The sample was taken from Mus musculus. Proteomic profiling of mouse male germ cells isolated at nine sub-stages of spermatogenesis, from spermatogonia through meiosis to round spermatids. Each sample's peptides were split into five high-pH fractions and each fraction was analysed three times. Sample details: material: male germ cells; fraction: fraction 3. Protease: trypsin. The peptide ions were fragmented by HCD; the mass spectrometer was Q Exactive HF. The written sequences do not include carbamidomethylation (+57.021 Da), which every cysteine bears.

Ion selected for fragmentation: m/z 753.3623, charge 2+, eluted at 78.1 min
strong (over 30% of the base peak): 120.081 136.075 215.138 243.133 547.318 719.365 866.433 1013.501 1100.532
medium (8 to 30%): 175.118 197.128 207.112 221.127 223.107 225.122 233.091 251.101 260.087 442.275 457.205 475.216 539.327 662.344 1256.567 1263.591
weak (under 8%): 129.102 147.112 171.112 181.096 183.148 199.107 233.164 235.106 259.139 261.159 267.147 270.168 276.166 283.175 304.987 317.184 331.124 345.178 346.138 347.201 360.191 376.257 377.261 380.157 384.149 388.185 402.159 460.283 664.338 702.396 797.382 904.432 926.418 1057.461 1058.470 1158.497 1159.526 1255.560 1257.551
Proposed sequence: ELYSFFGDSLATR
Estimated probability: 0.99
PTMs: none; Molecular formula: C69H100N16O22; Precursor error: -6.5 ppm; Share of listed intensity explained: 76%; Source protein: TAF6-like RNA polymerase II p300/CBP-associated factor-associated factor 65 kDa subunit 6L (Taf6l, Q8R2K4); Protein positions: 442-454; Neutral mass: 1504.710 Da; Order not fixed by the main ion series: E1-L2
Peak identities: 175.118 is y1, 276.166 is y2, 347.201 is y3, 460.283 is y4, 547.318 is y5, 662.344 is y6, 719.365 is y7, 866.433 is y8, 1013.501 is y9, 1100.532 is y10, 1263.591 is y11, 243.133 is b2, 1159.526 is b10, 259.139 is y2-NH3, 442.275 is y4-H2O, 225.122 is b2-H2O, 388.185 is b3-H2O, 475.216 is b4-H2O, 215.138 is a2, 207.112 is SF-CO internal, 223.107 is YS-CO internal, 233.091 is YS-H2O internal, 235.106 is SF internal, 251.101 is YS internal, 260.087 is GDS internal, 120.081 is imm. F, 136.075 is imm. Y